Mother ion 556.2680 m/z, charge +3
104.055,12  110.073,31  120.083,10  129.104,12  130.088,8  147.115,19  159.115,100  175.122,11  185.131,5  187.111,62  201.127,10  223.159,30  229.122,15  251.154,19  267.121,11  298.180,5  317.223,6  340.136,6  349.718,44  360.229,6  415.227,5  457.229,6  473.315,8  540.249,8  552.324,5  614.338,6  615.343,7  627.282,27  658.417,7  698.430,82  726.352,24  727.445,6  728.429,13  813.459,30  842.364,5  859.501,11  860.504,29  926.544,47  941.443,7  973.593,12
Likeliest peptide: GGMTPHNFVVSSYDR - 90%
Molecular formula: C72H107N21O23S; Calculated mass: 1665.7569 Da; Precursor mass error: +15.1 ppm; Bond coverage: 4 of 14; Protein match: Branched-chain-amino-acid aminotransferase (ilvE, A0A1D2K8Z0); Location: 160-174; Organism: Brochothrix thermosphacta; Residues the ladder does not order: G1-V9, S12-D14
Labelled peaks: y1 at 175.122; y4 at 540.249; y5 at 627.282; y6 at 726.352; b9 at 941.443; imm M at 104.055; imm H at 110.073; imm F at 120.083

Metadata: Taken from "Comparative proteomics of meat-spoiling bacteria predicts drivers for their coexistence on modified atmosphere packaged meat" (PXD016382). Sample details: material: bacterial cells; medium: meat simulation medium; time: exponential growth phase. Proteins were subjected to digestion with trypsin. Fragmentation: HCD; instrument: Q Exactive HF-X.